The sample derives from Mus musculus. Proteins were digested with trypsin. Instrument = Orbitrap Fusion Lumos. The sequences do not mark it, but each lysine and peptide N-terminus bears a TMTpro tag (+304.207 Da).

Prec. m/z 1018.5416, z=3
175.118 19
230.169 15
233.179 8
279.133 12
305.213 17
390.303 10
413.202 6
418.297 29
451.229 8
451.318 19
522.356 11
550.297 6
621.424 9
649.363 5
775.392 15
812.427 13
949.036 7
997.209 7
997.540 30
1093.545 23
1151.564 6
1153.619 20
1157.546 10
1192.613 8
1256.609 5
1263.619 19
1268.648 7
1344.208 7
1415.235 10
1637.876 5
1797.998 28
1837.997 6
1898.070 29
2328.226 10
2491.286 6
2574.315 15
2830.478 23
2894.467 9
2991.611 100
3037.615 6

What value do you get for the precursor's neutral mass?
That works out to 3052.603 Da: (m/z − 1.00728) × 3.

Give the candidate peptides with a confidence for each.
{"LM[+15.9949]YGQEDVPKDVLEYVVFER": 0.99}

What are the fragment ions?
175.118 = y1, 305.213 = whole tag, 390.303 = a1, 418.297 = b1, 451.229 = y3, 550.297 = y4, 649.363 = y5, 812.427 = y6, 949.036 = y13 2+, 997.209 = parent-CH4SO 3+, 997.540 = y14-H2O 2+, 1093.545 = b7-CH4SO, 1153.619 = y9, 1157.546 = b7, 1192.613 = b8-CH4SO, 1256.609 = b8, 1268.648 = y10, 1797.998 = y12

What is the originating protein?
Large ribosomal subunit protein mL45 (Mrpl45, Q9D0Q7), residues 231 to 250.

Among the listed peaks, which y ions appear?
y1, y3, y4, y5, y6, y9, y10, y12 and y13.

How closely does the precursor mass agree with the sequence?
Calc. m/z 1018.5432, error -1.5 ppm.